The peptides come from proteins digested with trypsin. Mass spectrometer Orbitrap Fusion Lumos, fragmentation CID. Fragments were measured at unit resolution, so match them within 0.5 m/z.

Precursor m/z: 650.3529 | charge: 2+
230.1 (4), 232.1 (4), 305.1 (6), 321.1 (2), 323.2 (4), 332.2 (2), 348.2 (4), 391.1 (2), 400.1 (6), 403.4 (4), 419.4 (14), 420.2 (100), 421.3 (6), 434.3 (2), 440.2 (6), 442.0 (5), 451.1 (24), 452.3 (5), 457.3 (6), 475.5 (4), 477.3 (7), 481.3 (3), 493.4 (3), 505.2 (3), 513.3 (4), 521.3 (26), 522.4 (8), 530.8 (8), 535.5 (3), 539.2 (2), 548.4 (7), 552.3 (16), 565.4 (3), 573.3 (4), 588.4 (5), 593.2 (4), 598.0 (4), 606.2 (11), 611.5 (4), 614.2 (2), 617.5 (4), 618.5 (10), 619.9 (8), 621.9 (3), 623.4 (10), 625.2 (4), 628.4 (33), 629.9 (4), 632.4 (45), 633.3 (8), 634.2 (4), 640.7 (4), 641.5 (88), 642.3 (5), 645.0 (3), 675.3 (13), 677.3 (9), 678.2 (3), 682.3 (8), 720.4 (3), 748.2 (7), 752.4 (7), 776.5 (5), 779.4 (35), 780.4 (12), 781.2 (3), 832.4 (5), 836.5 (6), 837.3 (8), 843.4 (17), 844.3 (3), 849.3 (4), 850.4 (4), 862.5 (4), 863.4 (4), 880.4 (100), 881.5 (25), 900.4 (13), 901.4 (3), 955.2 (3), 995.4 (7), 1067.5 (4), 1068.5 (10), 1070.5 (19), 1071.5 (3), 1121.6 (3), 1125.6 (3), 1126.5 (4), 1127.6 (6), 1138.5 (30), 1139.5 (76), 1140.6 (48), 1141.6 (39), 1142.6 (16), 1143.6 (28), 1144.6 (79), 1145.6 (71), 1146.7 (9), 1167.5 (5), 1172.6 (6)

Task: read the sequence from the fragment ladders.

Precursor at m/z 650.3529 and 2+, hence neutral mass 1298.691 Da.

Beginning at water plus a proton (19.018), read the y ions from the C-terminus:
y2 232.1: +213.1 = a gap consistent with G + R, or N + V
y? 457.3: +225.2 = a gap consistent with P + Q
y? 625.2: +167.9 = a gap consistent with A + P
y? 682.3: +57.1 = G
y? 779.4: +97.1 = P
y? 880.4: +101.0 = T
Subtract the last y ion from the whole peptide (MH+): 419.3 = D with the terminal +304.21

b series, N-terminal end first, starting from the mass of a proton (1.007):
b1 420.2: +419.2 = D with the terminal +304.21
b2 521.3: +101.1 = T
b3 618.5: +97.2 = P
b4 675.3: +56.8 = G
b6 843.4: +168.1 = a gap consistent with A + P
b7 900.4: +57.0 = G
b9 1068.5: +168.1 = a gap consistent with A + P
b10 1125.6: +57.1 = G
End of the b ladder to MH+ - H2O: 156.1 = R

These singly charged ions give only part of the sequence: [TMTpro]-DTPG[168.1 Da]G[168.1 Da]GR.

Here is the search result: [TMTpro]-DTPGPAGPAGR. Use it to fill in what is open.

168.1 Da is PA, whose residues add up to 168.090.
168.1 Da is PA, whose residues add up to 168.090.
Its calculated mass is 1298.690 Da, and the precursor gives 1298.691.

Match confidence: confident, 99%
Fragment matches: 232.1 y2 | 420.2 b1 | 421.3 b1 13C | 440.2 y5-NH3 | 457.3 y5 | 521.3 b2 | 522.4 b2 13C | 618.5 b3 | 625.2 y7 | 641.5 p-H2O(2+) | 675.3 b4 | 682.3 y8 | 779.4 y9 | 780.4 y9 13C | 843.4 b6 | 844.3 b6 13C | 862.5 y10-H2O | 880.4 y10 | 881.5 y10 13C | 900.4 b7 | 901.4 b7 13C | 1068.5 b9 | 1125.6 b10